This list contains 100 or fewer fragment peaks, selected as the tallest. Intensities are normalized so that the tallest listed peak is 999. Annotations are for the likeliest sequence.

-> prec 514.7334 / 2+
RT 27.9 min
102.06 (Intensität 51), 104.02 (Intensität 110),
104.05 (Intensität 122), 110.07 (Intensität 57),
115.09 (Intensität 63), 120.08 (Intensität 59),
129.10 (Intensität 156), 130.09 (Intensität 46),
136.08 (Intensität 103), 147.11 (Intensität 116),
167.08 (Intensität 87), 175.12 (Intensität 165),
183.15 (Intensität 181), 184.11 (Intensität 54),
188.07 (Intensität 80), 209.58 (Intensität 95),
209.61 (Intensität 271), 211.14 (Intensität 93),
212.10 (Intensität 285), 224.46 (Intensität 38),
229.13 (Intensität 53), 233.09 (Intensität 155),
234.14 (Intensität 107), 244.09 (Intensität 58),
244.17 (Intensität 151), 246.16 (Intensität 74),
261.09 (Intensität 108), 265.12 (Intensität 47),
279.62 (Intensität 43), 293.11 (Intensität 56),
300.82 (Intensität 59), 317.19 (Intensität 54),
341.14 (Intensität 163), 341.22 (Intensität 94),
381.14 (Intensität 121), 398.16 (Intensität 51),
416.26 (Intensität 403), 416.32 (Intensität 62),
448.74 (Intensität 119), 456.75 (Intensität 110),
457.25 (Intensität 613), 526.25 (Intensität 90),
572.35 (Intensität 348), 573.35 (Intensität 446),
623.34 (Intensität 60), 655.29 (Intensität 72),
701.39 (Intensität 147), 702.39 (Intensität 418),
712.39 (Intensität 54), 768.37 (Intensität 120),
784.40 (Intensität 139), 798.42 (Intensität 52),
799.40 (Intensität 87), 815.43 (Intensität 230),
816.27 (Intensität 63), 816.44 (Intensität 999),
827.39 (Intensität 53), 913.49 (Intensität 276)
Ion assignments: 102.06 [E immonium] | 104.05 [M immonium] | 129.10 [y1-H2O] | 130.09 [y1-NH3] | 136.08 [Y immonium] | 147.11 [y1] | 233.09 [a2] | 234.14 [y2] | 261.09 [b2] | 526.25 [y4] | 655.29 [y5] | 768.37 [y6]
Putative peptide: MELEYESK [90%]
Modified residues: none; Calculated monoisotopic mass: 1027.4532 Da; Mass error: -0.9 ppm; Explained intensity: 15%; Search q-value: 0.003
Probably co-isolated: LPNEGVGLAR, charge 2, m/z 513.29; its peaks: 175.12 [y1] | 211.14 [b2] | 246.16 [y2] | 416.26 [y4] | 572.35 [y6] | 701.39 [y7] | 815.43 [y8]

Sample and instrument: Proteolysis: trypsin. Data acquired on Q Exactive HF.